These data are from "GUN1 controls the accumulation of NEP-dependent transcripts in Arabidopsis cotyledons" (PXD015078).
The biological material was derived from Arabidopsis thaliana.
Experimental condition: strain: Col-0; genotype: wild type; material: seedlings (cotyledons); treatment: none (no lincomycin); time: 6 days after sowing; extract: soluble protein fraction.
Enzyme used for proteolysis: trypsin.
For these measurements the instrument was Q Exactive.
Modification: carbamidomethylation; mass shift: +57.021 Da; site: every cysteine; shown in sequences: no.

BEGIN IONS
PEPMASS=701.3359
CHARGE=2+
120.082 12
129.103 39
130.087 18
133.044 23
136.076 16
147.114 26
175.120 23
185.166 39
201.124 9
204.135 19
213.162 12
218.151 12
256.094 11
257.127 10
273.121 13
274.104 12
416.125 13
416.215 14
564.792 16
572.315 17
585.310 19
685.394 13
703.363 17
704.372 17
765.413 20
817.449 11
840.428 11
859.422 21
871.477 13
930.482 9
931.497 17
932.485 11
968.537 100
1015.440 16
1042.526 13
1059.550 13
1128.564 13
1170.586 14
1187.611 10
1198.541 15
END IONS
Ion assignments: 147.11 y1+; 204.14 y2+; 416.22 y4+; 572.32 y5+; 685.39 y6+; 871.48 y7+; 968.54 y8+; 1128.56 y9+; 564.79 y9++; 274.10 b3+; 1198.54 b10+; 129.10 y1-H2O+; 130.09 y1-NH3+; 256.09 b3-H2O+; 416.13 b4-H2O+; 133.04 imm C(cam)
Top hit: N(+0.98)GTCPWLRPDGK (prob. 98%)
Modified residues: deamidation on N1 | Elemental formula: C60H92N18O19S | Mass error: +4.7 ppm | Matched intensity: 50% | Bond coverage: 8 of 11 | Protein match: S-adenosylmethionine synthase 4 (METK4, Q9LUT2) | Protein positions: 158-169 | Organism: Arabidopsis thaliana | Neutral mass: 1400.657 Da